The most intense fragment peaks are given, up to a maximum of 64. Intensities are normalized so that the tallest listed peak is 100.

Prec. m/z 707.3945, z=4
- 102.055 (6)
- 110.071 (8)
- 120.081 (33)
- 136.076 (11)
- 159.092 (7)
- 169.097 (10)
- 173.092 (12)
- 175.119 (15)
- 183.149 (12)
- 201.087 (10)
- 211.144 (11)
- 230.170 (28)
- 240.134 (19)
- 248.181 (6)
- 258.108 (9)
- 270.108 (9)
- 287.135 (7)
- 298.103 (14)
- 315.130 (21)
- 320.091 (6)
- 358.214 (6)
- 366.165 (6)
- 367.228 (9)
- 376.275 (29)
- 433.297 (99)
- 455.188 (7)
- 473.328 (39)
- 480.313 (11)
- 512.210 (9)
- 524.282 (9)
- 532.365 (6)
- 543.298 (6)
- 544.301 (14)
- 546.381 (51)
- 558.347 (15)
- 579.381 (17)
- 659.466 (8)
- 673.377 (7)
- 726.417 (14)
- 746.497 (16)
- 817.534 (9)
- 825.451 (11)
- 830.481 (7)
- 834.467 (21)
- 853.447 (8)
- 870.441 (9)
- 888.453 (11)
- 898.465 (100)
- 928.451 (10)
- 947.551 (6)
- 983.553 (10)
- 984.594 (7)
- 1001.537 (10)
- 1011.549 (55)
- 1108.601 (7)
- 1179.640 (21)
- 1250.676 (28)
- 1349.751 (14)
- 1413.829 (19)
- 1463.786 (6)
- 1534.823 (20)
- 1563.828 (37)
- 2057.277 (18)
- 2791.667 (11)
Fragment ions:
mz,ion
102.055,Imm-E
110.071,Imm-H
120.081,Imm-F
169.097,internal PA
173.092,internal EA-CO
183.149,internal IP-CO
201.087,internal EA
211.144,internal IP
230.170,tag ion
240.134,internal PAA
258.108,internal QE
320.091,internal M[Oxidation]GD
367.228,b1
376.275,y1
433.297,y2
480.313,b2
524.282,internal PAAVNA
546.381,y3
579.381,b3
659.466,y4
726.417,b4
746.497,y5
817.534,y6
834.467,b6-CH4SO
898.465,b6
947.551,b7-CH4SO
983.553,a7
1011.549,b7
1108.601,b8
1179.640,b9
1250.676,b10
1349.751,b11
1463.786,b12
1534.823,b13
Proposed peptides:
  [TMT6plex]-HLVM[Oxidation]GDIPAAVNAFQEAASLLGK[TMT6plex]	confident, 99%
Cleavages seen: 18 of 22 | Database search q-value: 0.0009 | Protein match: Nuclear autoantigenic sperm protein (NASP, P49321) | Position in protein: 53-75 | Species: Homo sapiens | Neutral mass: 2825.549 Da | Order taken from the database: G5-D6, F14-A17

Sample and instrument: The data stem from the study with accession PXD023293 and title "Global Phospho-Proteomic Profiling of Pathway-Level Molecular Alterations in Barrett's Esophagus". This sample is of Homo sapiens origin. Recorded for this sample: material: esophageal biopsy; multiplexed: Barrett's esophagus, paired adjacent normal and non-Barrett's control biopsies. Protease used: trypsin. Instrument used: Q Exactive HF-X. The software merged each recognised isotope cluster into one peak at charge 1.